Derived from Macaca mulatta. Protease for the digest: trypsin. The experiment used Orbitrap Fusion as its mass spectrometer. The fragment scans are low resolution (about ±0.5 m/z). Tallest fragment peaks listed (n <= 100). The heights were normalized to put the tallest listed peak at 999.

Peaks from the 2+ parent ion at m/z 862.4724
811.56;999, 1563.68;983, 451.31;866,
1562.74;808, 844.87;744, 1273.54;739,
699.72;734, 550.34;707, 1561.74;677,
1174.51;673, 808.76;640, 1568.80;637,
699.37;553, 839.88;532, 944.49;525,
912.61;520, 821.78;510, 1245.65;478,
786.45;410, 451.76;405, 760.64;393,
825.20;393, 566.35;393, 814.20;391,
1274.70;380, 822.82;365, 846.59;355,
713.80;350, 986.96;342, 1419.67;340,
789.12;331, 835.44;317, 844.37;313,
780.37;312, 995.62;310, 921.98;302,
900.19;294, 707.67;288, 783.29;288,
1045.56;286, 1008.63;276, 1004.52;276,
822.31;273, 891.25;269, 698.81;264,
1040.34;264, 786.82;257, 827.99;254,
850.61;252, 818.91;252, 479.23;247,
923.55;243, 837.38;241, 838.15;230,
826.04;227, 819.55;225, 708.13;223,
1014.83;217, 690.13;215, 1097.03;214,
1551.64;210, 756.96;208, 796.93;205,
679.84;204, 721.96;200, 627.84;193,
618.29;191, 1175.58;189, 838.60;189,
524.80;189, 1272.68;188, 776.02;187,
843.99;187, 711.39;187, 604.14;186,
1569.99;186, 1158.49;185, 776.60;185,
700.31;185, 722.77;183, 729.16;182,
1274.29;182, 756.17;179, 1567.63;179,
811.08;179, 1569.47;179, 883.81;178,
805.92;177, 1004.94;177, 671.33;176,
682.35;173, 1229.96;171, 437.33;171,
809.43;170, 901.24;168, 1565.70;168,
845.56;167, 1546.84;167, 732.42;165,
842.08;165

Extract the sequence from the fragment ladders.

The neutral mass of the precursor (m/z 862.4724, 2+) is 1722.930 Da.

The y series is read from the C-terminus and starts from water plus a proton (19.018):
y2 550.34: +531.32 = a gap consistent with K(+304.21) + V
y4 780.37: +230.03 = a gap consistent with D + D, or E + T, or M + V
y6 995.62: +215.25 = a gap consistent with N + T, or Q + S
y7 1158.49: +162.87 = Y
y8 1245.65: +87.16 = S
Beyond the last y ion, up to the whole peptide (MH+): 478.29 = maybe S + S, after taking off the terminal +304.21

b series | from N-terminus | start H+ (1.007):
b2 479.23: +478.22 = maybe S + S, after taking off the terminal +304.21
b3 566.35: +87.12 = S
b? 944.49: +378.14 = an unassigned stretch
b? 1045.56: +101.07 = T
b? 1174.51: +128.95 = E
b? 1273.54: +99.03 = V
Final b -> MH+ less water: 432.39 = K(+304.21)

Partial sequence: [478.22 Da]SY[215.25 Da]TEVK(tmtpro).

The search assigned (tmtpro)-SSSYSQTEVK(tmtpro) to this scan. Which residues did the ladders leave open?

478.22 Da is (tmtpro)-SS, whose residues add up to 478.271.
215.25 Da is SQ, whose residues add up to 215.091.
The peptide's calculated mass is 1722.929 Da.

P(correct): 99%
Fragment annotation: y1+ or a2+ = 451.31; b2+ = 479.23; y2+ = 550.34; b3+ = 566.35; b4-H2O+ = 711.39; y4+ = 780.37; b6+ = 944.49; y6+ = 995.62; b7+ = 1045.56; y7+ = 1158.49; b8+ = 1174.51; b8+ M+1 = 1175.58; y8+ = 1245.65; b9+ = 1273.54